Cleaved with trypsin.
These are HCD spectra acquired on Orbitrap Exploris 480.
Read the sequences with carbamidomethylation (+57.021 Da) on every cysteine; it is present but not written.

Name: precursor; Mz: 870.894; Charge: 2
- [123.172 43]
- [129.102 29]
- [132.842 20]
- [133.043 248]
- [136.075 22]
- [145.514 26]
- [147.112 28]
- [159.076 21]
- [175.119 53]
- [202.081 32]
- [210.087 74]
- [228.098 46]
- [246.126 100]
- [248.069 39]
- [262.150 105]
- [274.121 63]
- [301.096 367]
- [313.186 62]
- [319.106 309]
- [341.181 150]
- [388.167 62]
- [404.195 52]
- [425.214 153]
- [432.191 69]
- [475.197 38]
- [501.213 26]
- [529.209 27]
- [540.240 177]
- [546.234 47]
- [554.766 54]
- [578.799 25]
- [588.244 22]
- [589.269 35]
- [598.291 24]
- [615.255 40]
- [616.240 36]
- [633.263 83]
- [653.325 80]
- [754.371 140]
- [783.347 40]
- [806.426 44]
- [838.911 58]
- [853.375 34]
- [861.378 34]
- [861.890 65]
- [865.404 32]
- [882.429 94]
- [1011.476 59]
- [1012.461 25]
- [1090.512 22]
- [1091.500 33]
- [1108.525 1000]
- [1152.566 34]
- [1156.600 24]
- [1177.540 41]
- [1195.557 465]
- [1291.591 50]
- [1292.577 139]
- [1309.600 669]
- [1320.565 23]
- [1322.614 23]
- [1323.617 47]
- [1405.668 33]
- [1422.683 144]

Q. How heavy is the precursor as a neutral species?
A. Taking the proton mass 1.00728 off the m/z and then multiplying by 2 gives 1739.773 Da.

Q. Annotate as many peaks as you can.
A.
| m/z | ion |
|---|---|
| 175.119 | y1 |
| 262.150 | y2 |
| 425.214 | y3 |
| 540.240 | y4 |
| 653.325 | y5 |
| 754.371 | y6 |
| 882.429 | y7 |
| 1011.476 | y8 |
| 1108.525 | y9 |
| 554.766 | y9(2+) |
| 1195.557 | y10 |
| 1309.600 | y11 |
| 1422.683 | y12 |
| 159.076 | b2 |
| 319.106 | b3 |
| 432.191 | b4 |
| 546.234 | b5 |
| 633.263 | b6 |
| 865.404 | y7-17 |
| 1090.512 | y9-18 |
| 1091.500 | y9-17 |
| 1177.540 | y10-18 |
| 1291.591 | y11-18 |
| 1292.577 | y11-17 |
| 1405.668 | y12-17 |
| 783.347 | y13-17(2+) |
| 301.096 | b3-18 |
| 529.209 | b5-17 |
| 615.255 | b6-18 |
| 616.240 | b6-17 |
| 404.195 | a4 |
| 861.890 | prec-18(2+) |
| 202.081 | int NS |
| 246.126 | int CI-28 |
| 248.069 | int SC |
| 274.121 | int CI |
| 388.167 | int CIN |
| 475.197 | int SCIN |
| 133.043 | Imm-C(cam) |
| 136.075 | Imm-Y |

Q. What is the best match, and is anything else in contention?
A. ASCINSPEQTIDYSR (prob. 0.99)

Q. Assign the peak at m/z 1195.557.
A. The peak at m/z 1195.557 belongs to y10, i.e. the last 10 residues (SPEQTIDYSR), charge 1+.

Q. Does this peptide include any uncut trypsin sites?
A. Zero.